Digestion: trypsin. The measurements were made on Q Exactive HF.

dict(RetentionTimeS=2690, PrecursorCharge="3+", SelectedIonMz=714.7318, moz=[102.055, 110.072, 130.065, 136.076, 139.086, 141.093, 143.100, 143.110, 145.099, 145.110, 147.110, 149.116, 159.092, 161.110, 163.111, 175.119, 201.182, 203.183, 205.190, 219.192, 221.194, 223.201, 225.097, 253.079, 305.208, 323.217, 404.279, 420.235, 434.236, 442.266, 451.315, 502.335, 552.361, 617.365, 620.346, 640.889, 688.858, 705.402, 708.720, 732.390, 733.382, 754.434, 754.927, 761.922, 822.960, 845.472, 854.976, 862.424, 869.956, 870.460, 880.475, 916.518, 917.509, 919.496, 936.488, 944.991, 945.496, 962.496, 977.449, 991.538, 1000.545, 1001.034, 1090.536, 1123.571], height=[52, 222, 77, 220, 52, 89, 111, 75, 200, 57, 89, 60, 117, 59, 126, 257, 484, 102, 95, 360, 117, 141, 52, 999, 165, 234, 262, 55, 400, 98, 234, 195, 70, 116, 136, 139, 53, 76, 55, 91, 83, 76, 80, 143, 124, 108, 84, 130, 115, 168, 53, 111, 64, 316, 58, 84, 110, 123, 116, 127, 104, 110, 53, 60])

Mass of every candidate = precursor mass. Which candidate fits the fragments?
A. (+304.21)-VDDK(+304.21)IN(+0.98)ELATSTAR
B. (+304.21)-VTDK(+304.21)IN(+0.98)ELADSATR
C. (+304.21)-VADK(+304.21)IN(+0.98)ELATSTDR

(B)
Matched b and y ions stand at 6 for A, 13 for B and 3 for C.

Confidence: very high, 99%
Fragment annotation: 434.236 (y4), 404.279 (b1), 175.119 (y1), 870.460 (y13^2+ isotope), 761.922 (y11^2+), 640.889 (b6^2+), 620.346 (b3), 862.424 (y8), 977.449 (y9), 869.956 (y13^2+), 854.976 (b10^2+), 733.382 (y7), 705.402 (b7^2+), 708.720 (prec-H2O^3+), 1090.536 (y10), 102.055 (immonium E)